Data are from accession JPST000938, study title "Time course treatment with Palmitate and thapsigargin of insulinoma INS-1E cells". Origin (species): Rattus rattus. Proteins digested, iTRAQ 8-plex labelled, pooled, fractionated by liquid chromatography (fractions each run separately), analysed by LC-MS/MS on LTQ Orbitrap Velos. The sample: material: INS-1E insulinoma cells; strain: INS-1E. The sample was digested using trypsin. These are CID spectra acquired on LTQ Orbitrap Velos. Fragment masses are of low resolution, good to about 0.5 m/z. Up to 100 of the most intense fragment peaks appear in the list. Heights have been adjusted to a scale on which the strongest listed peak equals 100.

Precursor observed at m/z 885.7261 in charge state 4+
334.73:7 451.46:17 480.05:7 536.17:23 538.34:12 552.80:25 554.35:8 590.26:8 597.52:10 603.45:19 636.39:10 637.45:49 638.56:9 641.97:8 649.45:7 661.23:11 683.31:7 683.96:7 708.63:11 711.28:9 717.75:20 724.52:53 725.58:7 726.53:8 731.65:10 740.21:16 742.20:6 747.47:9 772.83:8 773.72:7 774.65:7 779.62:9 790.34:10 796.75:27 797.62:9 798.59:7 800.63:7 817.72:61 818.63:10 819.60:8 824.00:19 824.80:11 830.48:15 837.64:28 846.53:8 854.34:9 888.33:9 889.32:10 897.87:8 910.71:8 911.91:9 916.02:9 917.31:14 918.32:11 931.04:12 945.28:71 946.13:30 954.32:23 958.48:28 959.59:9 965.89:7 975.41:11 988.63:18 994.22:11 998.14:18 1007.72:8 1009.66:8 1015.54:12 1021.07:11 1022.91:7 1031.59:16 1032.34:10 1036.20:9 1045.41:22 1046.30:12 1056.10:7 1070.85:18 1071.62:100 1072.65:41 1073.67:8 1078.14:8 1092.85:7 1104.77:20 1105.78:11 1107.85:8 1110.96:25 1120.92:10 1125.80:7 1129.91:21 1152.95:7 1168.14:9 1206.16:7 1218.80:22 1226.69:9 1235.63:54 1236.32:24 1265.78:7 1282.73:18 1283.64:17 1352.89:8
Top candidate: (itraq8)-FM(ox)C(cam)AQLPNPVLDSISIIDTPGILSGEK(itraq8)
Probability: 0.99
Theoretical neutral mass: 3538.8877 Da
Precursor mass error: -3.5 ppm
Share of listed intensity explained: 50%
Bond coverage: 15 of 26
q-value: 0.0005
Order not fixed by the main ion series: F1-A4, P7-N8, P9-V10, D12-I14, S15-I17, G21-I22, G25-E26
Fragment annotation: 451.46 -> y1+ | 637.45 -> y3+ | 724.52 -> y4+ | 837.64 -> y5+ | 1007.72 -> y7+ | 1104.77 -> y8+ | 603.45 -> y9++ | 817.72 -> y13++ | 975.41 -> y16++ | 1031.59 -> y17++ | 1129.91 -> y19++ | 1235.63 -> y21++ | 830.48 -> b4+ | 958.48 -> b5+ | 1071.62 -> b6+ | 1282.73 -> b8+ | 954.32 -> b14++ | 1110.96 -> b17++ | 1168.14 -> b18++ | 1218.80 -> b19++ | 945.28 -> b14-H2O++ | 988.63 -> b15-H2O++ | 638.56 -> y3+ 13C | 725.58 -> y4+ 13C | 959.59 -> b5+ 13C | 1072.65 -> b6+ 13C | 1105.78 -> y8+ 13C | 1283.64 -> b8+ 13C